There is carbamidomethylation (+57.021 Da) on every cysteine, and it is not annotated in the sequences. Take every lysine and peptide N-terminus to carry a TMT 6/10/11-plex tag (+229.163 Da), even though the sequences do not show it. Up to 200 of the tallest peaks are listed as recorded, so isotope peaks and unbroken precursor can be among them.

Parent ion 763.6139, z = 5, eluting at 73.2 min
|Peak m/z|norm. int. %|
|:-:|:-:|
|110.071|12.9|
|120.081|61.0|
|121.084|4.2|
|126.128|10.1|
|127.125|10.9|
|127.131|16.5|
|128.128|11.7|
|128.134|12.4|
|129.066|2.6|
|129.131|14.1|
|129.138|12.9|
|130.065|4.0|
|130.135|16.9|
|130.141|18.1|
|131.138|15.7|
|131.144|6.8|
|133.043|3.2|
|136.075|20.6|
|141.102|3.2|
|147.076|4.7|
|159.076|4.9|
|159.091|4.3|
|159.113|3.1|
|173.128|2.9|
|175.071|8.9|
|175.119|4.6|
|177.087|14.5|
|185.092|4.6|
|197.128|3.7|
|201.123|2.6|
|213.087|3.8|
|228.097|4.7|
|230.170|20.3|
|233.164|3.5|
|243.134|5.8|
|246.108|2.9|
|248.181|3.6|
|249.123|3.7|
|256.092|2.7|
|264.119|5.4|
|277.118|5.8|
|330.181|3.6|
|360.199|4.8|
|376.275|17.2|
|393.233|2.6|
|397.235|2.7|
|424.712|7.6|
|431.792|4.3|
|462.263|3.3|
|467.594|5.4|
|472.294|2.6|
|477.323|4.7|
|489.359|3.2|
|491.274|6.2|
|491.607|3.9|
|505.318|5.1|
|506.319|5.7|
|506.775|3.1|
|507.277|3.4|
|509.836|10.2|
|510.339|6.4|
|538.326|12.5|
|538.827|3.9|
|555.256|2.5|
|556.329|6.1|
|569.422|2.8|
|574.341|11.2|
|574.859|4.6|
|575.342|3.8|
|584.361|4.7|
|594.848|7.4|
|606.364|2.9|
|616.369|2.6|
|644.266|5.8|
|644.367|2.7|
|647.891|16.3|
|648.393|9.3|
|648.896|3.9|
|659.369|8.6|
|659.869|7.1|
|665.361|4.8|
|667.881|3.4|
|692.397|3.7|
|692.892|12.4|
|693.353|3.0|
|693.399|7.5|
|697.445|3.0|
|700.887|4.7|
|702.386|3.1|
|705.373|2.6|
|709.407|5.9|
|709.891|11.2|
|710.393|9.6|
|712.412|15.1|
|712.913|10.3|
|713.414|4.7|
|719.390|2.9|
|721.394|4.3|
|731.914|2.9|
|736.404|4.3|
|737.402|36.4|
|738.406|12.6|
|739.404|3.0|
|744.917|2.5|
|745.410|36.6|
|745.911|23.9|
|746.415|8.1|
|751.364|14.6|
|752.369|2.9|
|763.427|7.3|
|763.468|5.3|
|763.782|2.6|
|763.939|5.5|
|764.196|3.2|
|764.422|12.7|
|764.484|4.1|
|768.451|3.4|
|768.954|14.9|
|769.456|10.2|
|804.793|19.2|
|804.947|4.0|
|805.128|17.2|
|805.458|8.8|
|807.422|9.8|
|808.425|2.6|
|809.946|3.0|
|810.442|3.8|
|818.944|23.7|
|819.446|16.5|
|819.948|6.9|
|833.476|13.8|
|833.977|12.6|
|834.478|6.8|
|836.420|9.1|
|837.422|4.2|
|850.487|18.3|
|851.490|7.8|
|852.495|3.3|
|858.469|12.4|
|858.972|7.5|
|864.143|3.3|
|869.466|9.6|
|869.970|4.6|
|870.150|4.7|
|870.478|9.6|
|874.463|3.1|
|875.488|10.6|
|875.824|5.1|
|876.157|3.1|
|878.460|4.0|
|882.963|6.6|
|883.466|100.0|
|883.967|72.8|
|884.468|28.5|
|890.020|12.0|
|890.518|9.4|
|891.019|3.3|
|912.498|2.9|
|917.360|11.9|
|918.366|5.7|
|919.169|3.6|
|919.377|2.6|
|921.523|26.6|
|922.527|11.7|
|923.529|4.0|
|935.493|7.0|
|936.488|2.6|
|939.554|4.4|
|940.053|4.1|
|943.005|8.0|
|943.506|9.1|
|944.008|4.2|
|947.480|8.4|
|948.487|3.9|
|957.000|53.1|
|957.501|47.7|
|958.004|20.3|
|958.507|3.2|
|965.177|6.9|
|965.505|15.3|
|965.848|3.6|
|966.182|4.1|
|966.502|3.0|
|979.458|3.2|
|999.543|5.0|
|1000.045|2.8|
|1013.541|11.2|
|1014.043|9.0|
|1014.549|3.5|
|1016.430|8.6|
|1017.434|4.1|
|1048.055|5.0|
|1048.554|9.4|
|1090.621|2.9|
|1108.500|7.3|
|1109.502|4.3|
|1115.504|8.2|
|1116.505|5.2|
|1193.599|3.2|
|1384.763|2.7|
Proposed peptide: GSVTYIAPPGNYDASDVVLELEFEGVKEK
Reliability: 99%
Also possible: none in contention
Modified residues: only the fixed ones
Intensity explained: 35%
Bonds covered: 14 of 28
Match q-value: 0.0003
Taxon: Mus musculus
Measured neutral mass: 3813.033 Da
Peak annotations:
120.08 imm(F)
121.08 imm(F) M+1
126.13 reporter
127.13 reporter
127.13 reporter
128.13 reporter
128.13 reporter
129.13 reporter
129.14 reporter
130.14 reporter
130.14 reporter
131.14 reporter
131.14 reporter
136.08 imm(Y)
230.17 cleaved tag
376.28 y1
431.79 y3++
505.32 y2
509.84 y5++
510.34 y5++ M+1
556.33 b4-H2O
574.34 b4
575.34 b4 M+1
644.27 internal PPGNYD
647.89 y7++
648.39 y7++ M+1
648.90 y7++ M+2
709.41 a5
712.41 y8++
712.91 y8++ M+1
713.41 y8++ M+2
719.39 b5-H2O
737.40 b5
738.41 b5 M+1
739.40 b5 M+2
768.95 y9++
769.46 y9++ M+1
833.48 y10++
833.98 y10++ M+1
834.48 y10++ M+2
850.49 b6
851.49 b6 M+1
852.50 b6 M+2
890.02 y11++
890.52 y11++ M+1
891.02 y11++ M+2
921.52 b7
922.53 b7 M+1
923.53 b7 M+2
939.55 y12++
940.05 y12++ M+1
965.18 y22+++
965.51 y22+++ M+1

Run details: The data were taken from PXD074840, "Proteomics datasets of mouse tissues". Sample from Mus musculus. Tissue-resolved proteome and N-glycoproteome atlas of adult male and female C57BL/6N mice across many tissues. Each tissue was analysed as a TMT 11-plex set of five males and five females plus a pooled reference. Experimental condition: strain: C57BL/6N; sex: male and female mixed in TMT set. The digest was prepared with trypsin. The fragmentation method was HCD, and the measurements were made on Orbitrap Exploris 240.